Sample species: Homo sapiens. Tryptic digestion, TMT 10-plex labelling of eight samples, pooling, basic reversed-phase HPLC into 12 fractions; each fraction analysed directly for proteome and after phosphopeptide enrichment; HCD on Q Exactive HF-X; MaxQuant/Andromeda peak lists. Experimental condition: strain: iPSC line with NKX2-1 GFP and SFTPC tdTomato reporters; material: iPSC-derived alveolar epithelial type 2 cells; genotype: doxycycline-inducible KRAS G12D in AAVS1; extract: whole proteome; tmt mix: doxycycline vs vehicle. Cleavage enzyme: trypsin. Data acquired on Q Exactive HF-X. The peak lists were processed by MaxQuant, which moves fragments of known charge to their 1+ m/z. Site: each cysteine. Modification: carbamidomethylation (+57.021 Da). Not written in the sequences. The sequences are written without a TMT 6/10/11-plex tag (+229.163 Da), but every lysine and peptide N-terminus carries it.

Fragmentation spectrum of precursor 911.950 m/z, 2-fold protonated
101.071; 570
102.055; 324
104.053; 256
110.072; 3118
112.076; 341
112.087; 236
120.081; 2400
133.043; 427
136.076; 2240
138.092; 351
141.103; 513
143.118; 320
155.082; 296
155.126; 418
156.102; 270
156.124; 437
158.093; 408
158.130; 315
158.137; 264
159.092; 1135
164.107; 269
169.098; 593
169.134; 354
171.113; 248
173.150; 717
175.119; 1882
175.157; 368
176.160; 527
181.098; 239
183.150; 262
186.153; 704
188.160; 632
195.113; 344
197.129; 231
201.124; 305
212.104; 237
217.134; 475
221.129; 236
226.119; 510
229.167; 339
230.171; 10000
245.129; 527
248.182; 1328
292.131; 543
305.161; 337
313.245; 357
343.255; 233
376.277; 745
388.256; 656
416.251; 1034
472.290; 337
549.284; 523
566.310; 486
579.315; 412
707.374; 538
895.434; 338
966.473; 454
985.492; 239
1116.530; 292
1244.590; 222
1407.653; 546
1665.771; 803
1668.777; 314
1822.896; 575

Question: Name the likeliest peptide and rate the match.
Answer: WYQMGAYQPFFR, 0.99

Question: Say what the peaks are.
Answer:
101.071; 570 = Imm-Q
102.055; 324 = n/a
104.053; 256 = Imm-M
110.072; 3118 = n/a
112.076; 341 = n/a
112.087; 236 = Imm-R-NH3
120.081; 2400 = Imm-F
133.043; 427 = n/a
136.076; 2240 = Imm-Y
138.092; 351 = n/a
141.103; 513 = n/a
143.118; 320 = n/a
155.082; 296 = n/a
155.126; 418 = n/a
156.102; 270 = n/a
156.124; 437 = n/a
158.093; 408 = y1-NH3
158.130; 315 = n/a
158.137; 264 = n/a
159.092; 1135 = Imm-W
164.107; 269 = n/a
169.098; 593 = n/a
169.134; 354 = n/a
171.113; 248 = n/a
173.150; 717 = n/a
175.119; 1882 = y1
175.157; 368 = n/a
176.160; 527 = n/a
181.098; 239 = n/a
183.150; 262 = n/a
186.153; 704 = n/a
188.160; 632 = n/a
195.113; 344 = n/a
197.129; 231 = n/a
201.124; 305 = n/a
212.104; 237 = n/a
217.134; 475 = n/a
221.129; 236 = n/a
226.119; 510 = n/a
229.167; 339 = n/a
230.171; 10000 = tag ion
245.129; 527 = n/a
248.182; 1328 = n/a
292.131; 543 = GAY internal
305.161; 337 = y2-NH3
313.245; 357 = n/a
343.255; 233 = n/a
376.277; 745 = n/a
388.256; 656 = a1
416.251; 1034 = b1
472.290; 337 = n/a
549.284; 523 = y4-NH3
566.310; 486 = y4
579.315; 412 = b2
707.374; 538 = b3
895.434; 338 = b5
966.473; 454 = b6
985.492; 239 = y8
1116.530; 292 = y9
1244.590; 222 = y10
1407.653; 546 = y11
1665.771; 803 = n/a
1668.777; 314 = n/a
1822.896; 575 = prec

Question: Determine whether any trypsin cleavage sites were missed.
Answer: Missed cleavages: none.

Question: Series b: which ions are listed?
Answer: b1, b2, b3, b5 and b6.

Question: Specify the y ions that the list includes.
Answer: y1, y4, y8, y9, y10 and y11.

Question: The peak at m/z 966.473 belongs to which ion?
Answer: That peak, m/z 966.473, is b6: the first 6 residues (WYQMGA), charge 1+.